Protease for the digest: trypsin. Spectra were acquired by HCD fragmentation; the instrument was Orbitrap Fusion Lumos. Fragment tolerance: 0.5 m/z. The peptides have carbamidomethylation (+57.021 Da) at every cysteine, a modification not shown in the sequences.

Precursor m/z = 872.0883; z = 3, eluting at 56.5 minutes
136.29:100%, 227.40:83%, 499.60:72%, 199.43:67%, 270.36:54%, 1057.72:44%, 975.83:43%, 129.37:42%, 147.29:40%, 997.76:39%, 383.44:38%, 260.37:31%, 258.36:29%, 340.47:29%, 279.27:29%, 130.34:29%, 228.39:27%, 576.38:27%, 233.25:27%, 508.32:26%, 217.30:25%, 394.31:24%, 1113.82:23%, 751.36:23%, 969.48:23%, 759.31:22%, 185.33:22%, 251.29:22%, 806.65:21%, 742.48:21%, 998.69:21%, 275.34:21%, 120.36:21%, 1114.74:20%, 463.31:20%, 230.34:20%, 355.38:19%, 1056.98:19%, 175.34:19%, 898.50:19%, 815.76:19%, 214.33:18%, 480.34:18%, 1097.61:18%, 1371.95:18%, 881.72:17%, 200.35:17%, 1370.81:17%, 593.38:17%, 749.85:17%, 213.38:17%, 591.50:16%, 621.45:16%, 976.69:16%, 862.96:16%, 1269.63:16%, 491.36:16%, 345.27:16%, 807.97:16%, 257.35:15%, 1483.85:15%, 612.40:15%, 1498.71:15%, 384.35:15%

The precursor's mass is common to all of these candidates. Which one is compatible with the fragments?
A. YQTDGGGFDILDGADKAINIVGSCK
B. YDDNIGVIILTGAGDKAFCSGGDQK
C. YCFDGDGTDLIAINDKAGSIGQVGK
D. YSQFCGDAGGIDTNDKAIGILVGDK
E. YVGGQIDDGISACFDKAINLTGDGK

B; YDDNIGVIILTGAGDKAFCSGGDQK.

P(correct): 99%
Ions assigned: imm(F) at 120.36 | imm(Y) at 136.29 | y1 at 147.29 | a2 at 251.29 | y2-H2O at 257.35 | y2-NH3 at 258.36 | y2 at 275.34 | b2 at 279.27 | b3 at 394.31 | a4 at 480.34 | b4-NH3 at 491.36 | b4 at 508.32 | y6 at 591.50 | a5 at 593.38 | b5 at 621.45 | y15²⁺ at 749.85 | y7 at 751.36 | y16²⁺ at 806.65 | y17²⁺ at 862.96 | y8 at 898.50 | y9 at 969.48 | y20²⁺ at 997.76 | y10 at 1097.61 | y12 at 1269.63 | y15 at 1498.71